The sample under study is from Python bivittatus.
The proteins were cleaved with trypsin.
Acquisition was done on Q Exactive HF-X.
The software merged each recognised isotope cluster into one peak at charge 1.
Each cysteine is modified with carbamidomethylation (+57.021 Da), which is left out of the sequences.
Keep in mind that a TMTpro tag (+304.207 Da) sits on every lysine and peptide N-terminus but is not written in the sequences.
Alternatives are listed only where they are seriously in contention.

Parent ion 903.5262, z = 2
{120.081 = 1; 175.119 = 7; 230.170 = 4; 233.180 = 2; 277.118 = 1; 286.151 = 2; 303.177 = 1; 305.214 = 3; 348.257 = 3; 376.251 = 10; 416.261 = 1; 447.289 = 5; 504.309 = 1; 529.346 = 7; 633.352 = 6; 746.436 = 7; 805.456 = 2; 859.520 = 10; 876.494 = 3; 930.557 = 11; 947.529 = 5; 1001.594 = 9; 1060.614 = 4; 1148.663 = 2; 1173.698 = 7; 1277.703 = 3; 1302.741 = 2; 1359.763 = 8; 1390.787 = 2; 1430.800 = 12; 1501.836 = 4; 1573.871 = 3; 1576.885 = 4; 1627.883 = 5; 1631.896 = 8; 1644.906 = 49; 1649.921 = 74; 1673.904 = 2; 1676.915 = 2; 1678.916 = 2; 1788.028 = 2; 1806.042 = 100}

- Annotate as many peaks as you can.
  y1 at 175.119, y2 at 303.177, y3 at 416.261, y4 at 529.346, y6 at 805.456, y7 at 876.494, y8 at 947.529, y9 at 1060.614, y10 at 1173.698, y11 at 1302.741, y12 at 1359.763, y13 at 1430.800, b1 at 376.251, b2 at 447.289, b3 at 504.309, b4 at 633.352, b5 at 746.436, b6 at 859.520, b7 at 930.557, b8 at 1001.594, b9 at 1148.663, b10 at 1277.703, b11 at 1390.787, y2-NH3 at 286.151, a1 at 348.257, precursor at 1806.042, F immonium at 120.081, intact tag at 305.214

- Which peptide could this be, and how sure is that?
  {"AAGELLAAFELIQR": 0.99}

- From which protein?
  Dysferlin (DYSF, A0A9F2N8G5), residues 1260 to 1273.

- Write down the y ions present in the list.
  y1, y2, y3, y4, y6, y7, y8, y9, y10, y11, y12 and y13.

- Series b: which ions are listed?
  b1, b2, b3, b4, b5, b6, b7, b8, b9, b10 and b11.

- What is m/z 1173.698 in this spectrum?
  The annotation at m/z 1173.698 is y10, which stands for the last 10 residues (LLAAFELIQR), charge 1+.